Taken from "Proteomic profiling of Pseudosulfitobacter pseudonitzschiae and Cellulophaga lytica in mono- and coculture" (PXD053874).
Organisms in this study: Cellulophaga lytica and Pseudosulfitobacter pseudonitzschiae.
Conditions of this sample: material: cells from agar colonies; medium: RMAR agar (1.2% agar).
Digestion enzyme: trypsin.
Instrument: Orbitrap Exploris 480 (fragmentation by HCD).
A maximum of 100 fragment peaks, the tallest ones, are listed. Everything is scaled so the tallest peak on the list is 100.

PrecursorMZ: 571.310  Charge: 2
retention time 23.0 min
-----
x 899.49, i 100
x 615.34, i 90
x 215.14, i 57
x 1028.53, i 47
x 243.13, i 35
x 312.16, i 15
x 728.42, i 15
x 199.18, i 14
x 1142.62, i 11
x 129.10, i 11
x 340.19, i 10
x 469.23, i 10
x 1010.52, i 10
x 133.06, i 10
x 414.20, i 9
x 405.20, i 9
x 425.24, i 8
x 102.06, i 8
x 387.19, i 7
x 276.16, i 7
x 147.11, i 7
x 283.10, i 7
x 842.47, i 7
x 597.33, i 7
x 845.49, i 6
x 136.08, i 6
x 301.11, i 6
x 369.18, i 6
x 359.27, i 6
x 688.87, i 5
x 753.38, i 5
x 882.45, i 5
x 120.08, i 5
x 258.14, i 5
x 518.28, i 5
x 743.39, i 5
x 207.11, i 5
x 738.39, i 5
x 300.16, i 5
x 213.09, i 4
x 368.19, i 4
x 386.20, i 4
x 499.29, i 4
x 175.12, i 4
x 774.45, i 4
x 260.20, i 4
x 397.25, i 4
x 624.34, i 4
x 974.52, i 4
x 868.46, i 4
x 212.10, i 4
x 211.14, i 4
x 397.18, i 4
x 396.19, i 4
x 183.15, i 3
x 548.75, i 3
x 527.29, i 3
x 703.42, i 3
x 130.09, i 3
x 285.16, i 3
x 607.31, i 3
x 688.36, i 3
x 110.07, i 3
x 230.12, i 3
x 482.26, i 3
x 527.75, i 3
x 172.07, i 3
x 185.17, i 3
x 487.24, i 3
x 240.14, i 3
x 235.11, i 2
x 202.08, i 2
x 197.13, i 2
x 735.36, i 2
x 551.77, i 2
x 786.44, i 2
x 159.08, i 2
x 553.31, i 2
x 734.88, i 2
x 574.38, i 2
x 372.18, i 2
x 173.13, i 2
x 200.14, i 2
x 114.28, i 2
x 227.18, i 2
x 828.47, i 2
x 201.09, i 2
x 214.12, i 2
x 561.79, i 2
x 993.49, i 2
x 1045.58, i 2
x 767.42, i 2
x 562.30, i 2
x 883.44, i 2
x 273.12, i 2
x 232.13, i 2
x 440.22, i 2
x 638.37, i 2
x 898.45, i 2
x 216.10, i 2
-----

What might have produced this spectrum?
IEGNLPLEEK
Conf.: confident, 99%

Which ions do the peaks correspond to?
102.06: immonium E
129.10: y1-18
130.09: y1-17
147.11: y1
172.07: int(GN)
183.15: int(LP-28)
211.14: int(LP)
215.14: a2
243.13: b2
258.14: y2-18
276.16: y2
283.10: int(EGN-18)
285.16: int(GNL)
300.16: b3
301.11: int(EGN)
340.19: int(PLE)
372.18: int(LEE)
386.20: a4
387.19: y3-18
396.19: b4-18
397.18: b4-17
405.20: y3
414.20: b4
469.23: int(PLEE)
499.29: a5
518.28: y4
527.29: b5
597.33: y5-18
607.31: b6-17
615.34: y5
728.42: y6
842.47: y7
882.45: y8-17
899.49: y8
1010.52: y9-18
1028.53: y9